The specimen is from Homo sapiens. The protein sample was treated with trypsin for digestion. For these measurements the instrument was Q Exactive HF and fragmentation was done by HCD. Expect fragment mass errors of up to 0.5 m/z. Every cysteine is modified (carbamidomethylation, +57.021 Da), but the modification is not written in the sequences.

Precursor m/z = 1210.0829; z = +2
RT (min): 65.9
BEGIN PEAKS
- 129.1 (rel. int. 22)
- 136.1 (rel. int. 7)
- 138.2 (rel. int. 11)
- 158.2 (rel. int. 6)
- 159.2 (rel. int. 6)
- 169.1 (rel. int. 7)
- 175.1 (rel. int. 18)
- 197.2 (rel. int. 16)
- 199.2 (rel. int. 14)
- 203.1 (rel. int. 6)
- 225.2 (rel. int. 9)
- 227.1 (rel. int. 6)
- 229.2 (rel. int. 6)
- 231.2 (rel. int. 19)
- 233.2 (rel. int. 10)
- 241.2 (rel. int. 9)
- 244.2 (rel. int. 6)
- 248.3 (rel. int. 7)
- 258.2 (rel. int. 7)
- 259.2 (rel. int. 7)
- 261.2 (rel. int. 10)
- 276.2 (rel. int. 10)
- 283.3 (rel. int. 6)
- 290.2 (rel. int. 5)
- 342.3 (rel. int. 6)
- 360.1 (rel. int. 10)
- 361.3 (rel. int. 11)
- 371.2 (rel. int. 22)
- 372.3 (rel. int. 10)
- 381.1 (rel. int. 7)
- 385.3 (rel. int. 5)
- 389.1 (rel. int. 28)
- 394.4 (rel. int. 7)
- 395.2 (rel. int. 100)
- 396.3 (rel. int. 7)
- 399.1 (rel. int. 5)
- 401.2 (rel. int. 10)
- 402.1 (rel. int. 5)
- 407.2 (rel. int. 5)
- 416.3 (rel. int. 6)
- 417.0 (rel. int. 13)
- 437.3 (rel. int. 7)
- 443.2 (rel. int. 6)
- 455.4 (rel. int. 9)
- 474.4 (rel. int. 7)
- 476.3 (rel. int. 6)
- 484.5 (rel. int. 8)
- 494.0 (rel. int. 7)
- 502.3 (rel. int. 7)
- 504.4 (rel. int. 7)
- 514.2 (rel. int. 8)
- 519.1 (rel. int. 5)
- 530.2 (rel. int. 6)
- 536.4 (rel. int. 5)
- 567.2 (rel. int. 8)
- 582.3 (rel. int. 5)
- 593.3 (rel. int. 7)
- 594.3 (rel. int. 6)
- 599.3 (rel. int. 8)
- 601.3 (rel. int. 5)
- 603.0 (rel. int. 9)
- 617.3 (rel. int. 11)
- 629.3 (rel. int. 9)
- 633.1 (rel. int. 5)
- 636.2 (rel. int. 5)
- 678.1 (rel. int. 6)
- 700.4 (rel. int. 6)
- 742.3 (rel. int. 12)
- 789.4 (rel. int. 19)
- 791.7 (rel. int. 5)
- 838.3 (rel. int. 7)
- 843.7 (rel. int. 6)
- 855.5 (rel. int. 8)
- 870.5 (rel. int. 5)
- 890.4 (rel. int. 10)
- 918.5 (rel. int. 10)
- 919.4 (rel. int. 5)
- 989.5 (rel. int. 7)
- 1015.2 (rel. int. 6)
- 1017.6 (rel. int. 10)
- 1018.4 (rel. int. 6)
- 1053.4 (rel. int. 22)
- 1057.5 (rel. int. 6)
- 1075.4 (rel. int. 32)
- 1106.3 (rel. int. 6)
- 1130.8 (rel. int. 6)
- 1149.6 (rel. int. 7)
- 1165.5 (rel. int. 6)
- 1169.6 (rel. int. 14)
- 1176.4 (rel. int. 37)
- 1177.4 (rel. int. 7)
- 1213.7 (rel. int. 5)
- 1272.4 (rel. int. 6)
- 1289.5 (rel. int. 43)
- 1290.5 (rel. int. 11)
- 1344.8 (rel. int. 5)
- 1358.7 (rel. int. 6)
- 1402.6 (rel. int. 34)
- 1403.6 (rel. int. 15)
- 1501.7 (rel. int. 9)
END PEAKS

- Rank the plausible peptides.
  KFLLDGDEVIITGYCQGDGYR 0.99

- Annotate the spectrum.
  175.1 (y_1), 395.2 (y_3), 567.2 (y_5), 1018.4 (y_8), 1075.4 (y_9), 1176.4 (y_10), 1289.5 (y_11), 1402.6 (y_12), 1501.7 (y_13), 276.2 (b_2), 389.1 (b_3), 502.3 (b_4), 617.3 (b_5), 789.4 (b_7), 918.5 (b_8), 1017.6 (b_9), 1344.8 (b_12), 158.2 (y_1-17), 838.3 (y_7-17), 1272.4 (y_11-17), 742.3 (y_13-18^2+), 258.2 (b_2-18), 259.2 (b_2-17), 371.2 (b_3-18), 599.3 (b_5-18), 248.3 (a_2), 361.3 (a_3), 890.4 (a_8), 989.5 (a_9), 136.1 (Imm-Y), 396.3 (y_3 isotope), 919.4 (b_8 isotope), 1177.4 (y_10 isotope), 1290.5 (y_11 isotope), 1403.6 (y_12 isotope)